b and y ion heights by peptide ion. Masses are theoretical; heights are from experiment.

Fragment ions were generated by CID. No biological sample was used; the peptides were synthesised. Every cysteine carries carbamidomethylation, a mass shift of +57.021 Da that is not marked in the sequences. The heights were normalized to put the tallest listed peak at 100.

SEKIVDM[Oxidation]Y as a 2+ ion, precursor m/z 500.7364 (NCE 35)
182.081	36	y1+
217.082	29	b2+
329.117	23	y2+
345.177	9	b3+
392.699	3	y6++
410.199	32	b7++
444.144	88	y3+
457.220	2	y7++
458.261	21	b4+
543.212	15	y4+
557.329	100	b5+
656.296	27	y5+
672.356	26	b6+
784.391	58	y6+
819.392	74	b7+

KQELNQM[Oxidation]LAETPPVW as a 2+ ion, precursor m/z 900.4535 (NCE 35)
401.218	5	y3+
498.271	83	y4+
499.287	15	b4+
599.319	16	y5+
700.348	2	b12++
728.361	2	y6+
741.389	2	b6+
748.874	2	b13++
798.409	41	b14++
799.398	7	y7+
888.424	3	b7+
912.483	2	y8+
1001.508	11	b8+
1059.518	2	y9+
1072.546	10	b9+
1187.577	1	y10+
1201.588	27	b10+
1301.620	1	y11+
1302.636	100	b11+
1399.689	2	b12+

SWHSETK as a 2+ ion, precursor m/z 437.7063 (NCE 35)
147.113	7	y1+
248.160	50	y2+
249.608	7	b4++
274.119	38	b2+
301.151	42	y5++
314.130	1	b5++
364.654	3	b6++
377.203	3	y3+
394.190	10	y6++
411.178	38	b3+
464.235	32	y4+
498.210	3	b4+
601.294	100	y5+
627.252	46	b5+
728.300	11	b6+

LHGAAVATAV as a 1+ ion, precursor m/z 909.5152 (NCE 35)
379.209	2	b4+
450.246	8	b5+
531.314	4	y6+
549.314	28	b6+
602.351	5	y7+
620.352	31	b7+
659.372	4	y8+
721.399	40	b8+
792.436	100	b9+
796.431	2	y9+

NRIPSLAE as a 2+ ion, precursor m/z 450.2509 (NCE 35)
148.060	30	y1+
219.098	31	y2+
271.151	8	b2+
332.182	5	y3+
341.206	3	b6++
376.724	100	b7++
384.235	48	b3+
393.229	10	y7++
419.214	5	y4+
481.288	2	b4+
516.266	40	y5+
568.320	7	b5+
629.350	8	y6+
681.404	55	b6+
752.441	87	b7+

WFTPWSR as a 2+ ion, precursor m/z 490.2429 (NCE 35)
175.119	3	y1+
262.151	3	y2+
273.145	1	y4++
323.669	4	y5++
334.155	41	b2+
435.203	37	b3+
448.230	2	y3+
545.283	54	y4+
646.331	100	y5+
793.399	8	y6+

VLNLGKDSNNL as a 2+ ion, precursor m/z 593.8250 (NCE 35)
213.160	18	b2+
246.145	5	y2+
327.203	46	b3+
360.188	3	y3+
414.235	2	b8++
430.727	2	y8++
440.287	34	b4+
447.220	2	y4+
471.256	4	b9++
487.749	23	y9++
497.308	10	b5+
528.278	50	b10++
544.291	11	y10++
562.247	8	y5+
625.403	7	b6+
690.342	11	y6+
740.430	6	b7+
747.363	100	y7+
827.462	8	b8+
860.447	27	y8+
941.505	17	b9+
974.490	57	y9+
1055.548	4	b10+

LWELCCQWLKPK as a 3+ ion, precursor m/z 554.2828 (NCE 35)
300.171	15	b2+
429.213	2	b3+
616.818	12	y9++
681.339	100	y10++
774.379	26	y11++

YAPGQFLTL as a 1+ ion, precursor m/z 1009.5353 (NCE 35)
517.241	1	b5+
664.309	3	b6+
775.435	100	y7+
777.393	13	b7+
878.441	12	b8+

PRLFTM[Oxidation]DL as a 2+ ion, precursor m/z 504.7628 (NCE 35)
247.129	9	y2+
254.161	9	b2+
367.245	5	b3+
381.702	3	b6++
394.164	6	y3+
439.215	100	b7++
495.212	14	y4+
514.314	16	b4+
615.361	10	b5+
642.280	2	y5+
755.364	5	y6+
762.397	19	b6+
877.424	13	b7+